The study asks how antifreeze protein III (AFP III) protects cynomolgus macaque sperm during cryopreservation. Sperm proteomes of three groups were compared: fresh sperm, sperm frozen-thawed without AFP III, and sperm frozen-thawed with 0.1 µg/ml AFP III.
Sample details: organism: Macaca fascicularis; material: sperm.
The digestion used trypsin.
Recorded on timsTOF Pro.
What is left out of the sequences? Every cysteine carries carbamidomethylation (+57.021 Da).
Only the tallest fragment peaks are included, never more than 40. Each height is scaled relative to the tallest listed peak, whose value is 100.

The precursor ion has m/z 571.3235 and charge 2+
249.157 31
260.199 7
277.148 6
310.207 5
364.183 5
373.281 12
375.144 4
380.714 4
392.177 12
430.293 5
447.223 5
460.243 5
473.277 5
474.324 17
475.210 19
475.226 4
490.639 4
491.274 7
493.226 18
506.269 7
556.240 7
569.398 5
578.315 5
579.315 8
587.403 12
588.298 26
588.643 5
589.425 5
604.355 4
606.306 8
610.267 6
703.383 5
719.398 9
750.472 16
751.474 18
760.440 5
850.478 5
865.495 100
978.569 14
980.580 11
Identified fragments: a2 = 249.157 | y2 = 260.199 | b2 = 277.148 | a3 = 364.183 | y3 = 373.281 | b3 = 392.177 | y4 = 474.324 | int DYLT = 493.226 | y5-H2O = 569.398 | y5 = 587.403 | y6 = 750.472 | y7 = 865.495 | y8 = 978.569
Proposed sequence: YIDYLTLLK
Confidence: near certain, 99%
Runners-up: none found
Modified residues: none; Bond coverage: 7 of 8; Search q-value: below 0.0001; Neutral mass: 1140.632 Da; Residues the ladder does not order: L8-K9